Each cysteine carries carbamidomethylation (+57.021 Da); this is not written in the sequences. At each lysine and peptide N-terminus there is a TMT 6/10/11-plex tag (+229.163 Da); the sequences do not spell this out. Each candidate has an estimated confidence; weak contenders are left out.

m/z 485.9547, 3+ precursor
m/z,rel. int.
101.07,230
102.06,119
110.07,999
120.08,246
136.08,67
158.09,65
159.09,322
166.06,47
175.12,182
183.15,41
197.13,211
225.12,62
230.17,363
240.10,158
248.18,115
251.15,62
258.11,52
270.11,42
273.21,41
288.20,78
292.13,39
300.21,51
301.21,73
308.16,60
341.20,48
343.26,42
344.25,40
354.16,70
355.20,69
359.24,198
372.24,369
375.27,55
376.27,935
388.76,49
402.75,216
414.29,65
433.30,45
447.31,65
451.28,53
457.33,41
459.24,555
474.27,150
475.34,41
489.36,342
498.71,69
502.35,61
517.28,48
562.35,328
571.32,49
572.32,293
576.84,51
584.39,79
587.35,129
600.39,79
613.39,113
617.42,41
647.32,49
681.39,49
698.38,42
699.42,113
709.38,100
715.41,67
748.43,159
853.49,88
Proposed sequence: AALQQQLDAIR
Match confidence: high, 99%
Calculated monoisotopic mass: 1454.8408 Da
Share of listed intensity explained: 24%
Bond coverage: 9 of 10
Order not shown by the fragments: L3-Q4
Peak identities:
372.24 → b2
230.17 → whole tag
101.07 → imm Q
359.24 → y3
175.12 → y1
474.27 → y4
587.35 → y5
613.39 → b4
288.20 → y2
301.21 → b1
715.41 → y6
158.09 → y1-NH3
698.38 → y6-NH3
457.33 → a3
273.21 → a1
344.25 → a2

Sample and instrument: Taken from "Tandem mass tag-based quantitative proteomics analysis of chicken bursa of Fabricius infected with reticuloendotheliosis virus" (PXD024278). Sample organism: Gallus gallus. Recorded for this sample: strain: specific-pathogen-free chicken; material: bursa of Fabricius; fraction: 8. Digestion was done with trypsin. The peptide ions were fragmented by HCD; the mass spectrometer was Q Exactive Plus.